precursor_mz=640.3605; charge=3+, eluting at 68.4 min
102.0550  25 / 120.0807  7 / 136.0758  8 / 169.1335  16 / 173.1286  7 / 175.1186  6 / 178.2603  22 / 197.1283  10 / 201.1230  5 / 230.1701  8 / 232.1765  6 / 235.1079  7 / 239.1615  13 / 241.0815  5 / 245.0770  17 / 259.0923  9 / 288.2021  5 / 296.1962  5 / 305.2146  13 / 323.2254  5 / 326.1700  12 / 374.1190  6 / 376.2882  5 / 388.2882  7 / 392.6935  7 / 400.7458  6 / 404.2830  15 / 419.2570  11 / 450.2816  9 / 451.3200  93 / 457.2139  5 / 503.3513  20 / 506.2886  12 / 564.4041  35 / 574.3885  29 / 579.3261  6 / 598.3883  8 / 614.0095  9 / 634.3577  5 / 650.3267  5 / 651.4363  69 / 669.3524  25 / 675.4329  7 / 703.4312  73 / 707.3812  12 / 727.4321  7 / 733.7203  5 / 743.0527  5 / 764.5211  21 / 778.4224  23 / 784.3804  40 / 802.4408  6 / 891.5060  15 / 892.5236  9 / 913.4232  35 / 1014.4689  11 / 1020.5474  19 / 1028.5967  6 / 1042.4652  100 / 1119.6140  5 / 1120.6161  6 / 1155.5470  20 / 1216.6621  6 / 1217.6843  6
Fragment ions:
- y1 +K[+304.2071], 451.3200
- y2 +L, 564.4041
- y3 +S, 651.4363
- y4 +I, 764.5211
- b1 +[+304.2071]-N, 419.2570
- b2 +S, 506.2886
- b3 +Y, 669.3524
- b4 +D, 784.3804
- b5 +E, 913.4232
- b6 +E, 1042.4652
- b7 +I, 1155.5470
- a6, 1014.4689
- p-H2O³⁺, 634.3577
- internal IS-CO, 173.1286
- internal IS, 201.1230
- internal EE-H2O, 241.0815
- internal DE, 245.0770
- internal EE, 259.0923
- internal DEE, 374.1190
- imm E, 102.0550
- imm Y, 136.0758
- whole tag, 305.2146
Peptide call: [+304.2071]-NSYDEEIISLK[+304.2071] [0.99]
Mods: a TMTpro tag on the N-terminus and a TMTpro tag on K11
Chemical formula: C73[13C]14H141N15[15N]4O28
Precursor mass error: +2.7 ppm
Explained intensity: 55%
Bond coverage: 10 of 10
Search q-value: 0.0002
Taxon: Mus musculus
Measured neutral mass: 1918.060 Da
Residues whose order the peaks leave open: none

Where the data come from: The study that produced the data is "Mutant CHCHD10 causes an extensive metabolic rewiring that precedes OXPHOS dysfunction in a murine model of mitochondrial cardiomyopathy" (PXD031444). The specimen is from Mus musculus. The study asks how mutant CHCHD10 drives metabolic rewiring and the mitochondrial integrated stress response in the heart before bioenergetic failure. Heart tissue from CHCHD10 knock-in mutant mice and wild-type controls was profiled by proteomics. Conditions of this sample: material: heart. The peptides come from proteins digested with trypsin. Acquisition details: instrument Orbitrap Fusion Lumos, fragmentation HCD.